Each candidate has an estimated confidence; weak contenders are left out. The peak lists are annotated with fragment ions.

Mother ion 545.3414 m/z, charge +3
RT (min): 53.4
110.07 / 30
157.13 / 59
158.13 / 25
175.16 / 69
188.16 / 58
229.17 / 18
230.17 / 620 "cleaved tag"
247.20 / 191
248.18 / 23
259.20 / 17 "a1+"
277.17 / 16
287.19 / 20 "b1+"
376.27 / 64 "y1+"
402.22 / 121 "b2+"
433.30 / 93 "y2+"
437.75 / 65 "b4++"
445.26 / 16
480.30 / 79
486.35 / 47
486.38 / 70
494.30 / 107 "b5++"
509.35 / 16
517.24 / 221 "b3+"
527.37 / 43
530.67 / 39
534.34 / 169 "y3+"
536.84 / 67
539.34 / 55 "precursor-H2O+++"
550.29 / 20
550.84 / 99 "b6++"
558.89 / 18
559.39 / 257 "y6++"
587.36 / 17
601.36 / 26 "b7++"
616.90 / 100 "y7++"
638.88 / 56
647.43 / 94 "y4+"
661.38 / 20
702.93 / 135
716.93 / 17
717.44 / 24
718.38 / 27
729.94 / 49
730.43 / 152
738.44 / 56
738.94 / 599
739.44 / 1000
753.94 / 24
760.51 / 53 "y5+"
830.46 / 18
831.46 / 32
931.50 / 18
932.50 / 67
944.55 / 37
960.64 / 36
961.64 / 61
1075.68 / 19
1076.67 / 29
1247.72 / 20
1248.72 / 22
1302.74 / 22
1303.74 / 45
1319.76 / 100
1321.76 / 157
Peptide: (tmt)-GDDK(tmt)LLTGK(tmt) [99%]
Calculated monoisotopic mass: 1633.0019 Da
Precursor mass error: +0.3 ppm
Explained intensity: 37%
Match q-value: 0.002
Protein: Elongation factor 2 (Q9NDT2)
Species: Plasmodium falciparum
Observed mass: 1633.002 Da

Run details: The sample is from Plasmodium falciparum. Sample details: material: schizont-infected erythrocytes; genotype: PfAIP-2xFKBP-GFP with mCherry-FRB-BirA* ligase; extract: streptavidin enrichment of biotinylated proteins; method: TMT labelling, nanoLC-MS/MS Q Exactive Plus, positive DDA; mixed samples: rapalog-treated and untreated. The proteins were cleaved with trypsin.